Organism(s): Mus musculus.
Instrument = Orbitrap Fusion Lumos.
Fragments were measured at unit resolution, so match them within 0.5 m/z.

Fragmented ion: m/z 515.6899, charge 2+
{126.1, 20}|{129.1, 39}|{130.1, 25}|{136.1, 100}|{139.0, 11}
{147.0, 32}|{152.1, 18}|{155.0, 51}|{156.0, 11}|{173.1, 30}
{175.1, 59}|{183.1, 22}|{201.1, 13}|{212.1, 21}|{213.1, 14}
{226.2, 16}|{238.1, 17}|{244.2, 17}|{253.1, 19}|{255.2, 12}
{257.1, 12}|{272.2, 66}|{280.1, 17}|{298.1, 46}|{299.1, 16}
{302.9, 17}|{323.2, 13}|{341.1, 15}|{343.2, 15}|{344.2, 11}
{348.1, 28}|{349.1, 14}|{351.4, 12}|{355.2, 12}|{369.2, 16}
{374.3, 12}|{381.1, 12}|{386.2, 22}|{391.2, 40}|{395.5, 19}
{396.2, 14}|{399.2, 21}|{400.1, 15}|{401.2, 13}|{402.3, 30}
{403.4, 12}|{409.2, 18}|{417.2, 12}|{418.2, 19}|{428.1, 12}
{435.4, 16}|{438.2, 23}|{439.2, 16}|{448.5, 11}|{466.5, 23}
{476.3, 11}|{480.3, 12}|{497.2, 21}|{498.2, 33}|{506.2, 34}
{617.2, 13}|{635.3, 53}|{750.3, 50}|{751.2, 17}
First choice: S[Phospho]LDEDSER
Confidence in the match: high
Modified residues: phosphorylation on S1; Calculated monoisotopic mass: 1029.3652 Da; Cleavages seen: 5 of 7; Protein: FYVE, RhoGEF and PH domain-containing protein 6 (Fgd6, Q69ZL1); Neutral mass: 1029.365 Da
Interpreted peaks:
y1: 175.1
b2-H3PO4: 183.1
a2: 253.1
b3-H3PO4: 298.1
y3: 391.2
b3: 396.2
y4: 506.2
y5-H2O: 617.2
y5: 635.3
y6: 750.3
y6 iso1: 751.2